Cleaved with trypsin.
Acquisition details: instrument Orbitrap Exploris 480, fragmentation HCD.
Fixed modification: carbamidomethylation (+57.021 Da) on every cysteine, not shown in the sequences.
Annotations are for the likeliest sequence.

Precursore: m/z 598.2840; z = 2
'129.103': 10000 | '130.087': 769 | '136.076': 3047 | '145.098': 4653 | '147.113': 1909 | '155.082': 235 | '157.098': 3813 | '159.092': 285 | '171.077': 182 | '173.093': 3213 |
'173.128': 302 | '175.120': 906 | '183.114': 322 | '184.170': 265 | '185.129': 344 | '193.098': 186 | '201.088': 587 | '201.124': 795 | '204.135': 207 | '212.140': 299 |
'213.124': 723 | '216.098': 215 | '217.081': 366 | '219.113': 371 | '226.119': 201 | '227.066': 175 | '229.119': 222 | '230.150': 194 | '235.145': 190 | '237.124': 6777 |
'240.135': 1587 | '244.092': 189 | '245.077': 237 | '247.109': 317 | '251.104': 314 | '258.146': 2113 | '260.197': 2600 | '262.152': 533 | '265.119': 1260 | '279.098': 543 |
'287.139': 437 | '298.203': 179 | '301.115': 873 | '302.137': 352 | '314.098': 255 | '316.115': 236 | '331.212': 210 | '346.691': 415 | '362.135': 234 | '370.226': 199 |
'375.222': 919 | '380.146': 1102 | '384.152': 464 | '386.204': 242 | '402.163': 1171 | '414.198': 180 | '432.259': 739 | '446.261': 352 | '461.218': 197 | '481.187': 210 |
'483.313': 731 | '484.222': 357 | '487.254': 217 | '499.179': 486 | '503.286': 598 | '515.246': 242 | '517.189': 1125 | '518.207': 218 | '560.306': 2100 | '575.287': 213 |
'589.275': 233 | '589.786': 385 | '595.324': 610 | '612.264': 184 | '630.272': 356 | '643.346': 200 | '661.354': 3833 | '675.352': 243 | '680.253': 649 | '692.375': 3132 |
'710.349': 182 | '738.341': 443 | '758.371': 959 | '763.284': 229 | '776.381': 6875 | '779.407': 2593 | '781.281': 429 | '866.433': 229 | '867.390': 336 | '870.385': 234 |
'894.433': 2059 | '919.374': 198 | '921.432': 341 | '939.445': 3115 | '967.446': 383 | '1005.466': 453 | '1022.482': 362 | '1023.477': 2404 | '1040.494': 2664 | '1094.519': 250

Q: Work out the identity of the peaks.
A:
y1 +R 175.12
y2 +S 262.15
y4 +GL 432.26
y5 +Y 595.32
y6 +P 692.38
y6²⁺ 346.69
y7 +S 779.41
y8 +D 894.43
y9 +E 1023.48
y10 +A 1094.52
b2 +TA 173.09
b3 +E 302.14
y6-NH3 675.35
y9-H2O 1005.47
b2-H2O 155.08
a2 145.10
precursor-H2O²⁺ 589.28
internal-GLS-H2O 240.14
internal-GLS 258.15
internal-AED 316.12
imm Y 136.08

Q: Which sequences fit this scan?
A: TAEDSPYGLSR
Confidence: 99%

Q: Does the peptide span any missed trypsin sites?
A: Missed sites: 0.

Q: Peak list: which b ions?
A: b2 and b3.

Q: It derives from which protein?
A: Lipase domain-containing protein (A0A8R1WJH7), residues 340 to 350; it is shared, with other genes numbering 1.